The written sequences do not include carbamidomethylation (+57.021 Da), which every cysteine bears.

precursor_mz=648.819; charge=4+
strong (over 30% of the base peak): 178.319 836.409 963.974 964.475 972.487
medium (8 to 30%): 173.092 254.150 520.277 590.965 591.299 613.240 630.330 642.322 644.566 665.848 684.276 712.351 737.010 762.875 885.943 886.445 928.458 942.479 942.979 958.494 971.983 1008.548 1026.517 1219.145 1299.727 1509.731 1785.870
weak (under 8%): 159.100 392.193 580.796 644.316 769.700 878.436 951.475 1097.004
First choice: ATLVEFPGLGHAPQMEEPEQFHK (confidence 60%)
Labelled peaks:
| m/z | ion |
|---|---|
| 173.092 | b2 |
| 644.316 | precursor-H2O⁴⁺ |
| 644.566 | precursor-NH3⁴⁺ |
| 769.700 | y20³⁺ |

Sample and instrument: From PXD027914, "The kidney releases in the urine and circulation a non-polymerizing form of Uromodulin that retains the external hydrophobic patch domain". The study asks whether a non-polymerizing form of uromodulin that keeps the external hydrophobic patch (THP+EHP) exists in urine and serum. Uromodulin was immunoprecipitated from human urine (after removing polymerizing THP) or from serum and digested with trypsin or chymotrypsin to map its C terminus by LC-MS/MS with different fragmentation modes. The sample: organism: Homo sapiens; method: Orbitrap Fusion Lumos, trypsin digest, EThcD. For digestion, trypsin was used. Fragmentation used: EThcD.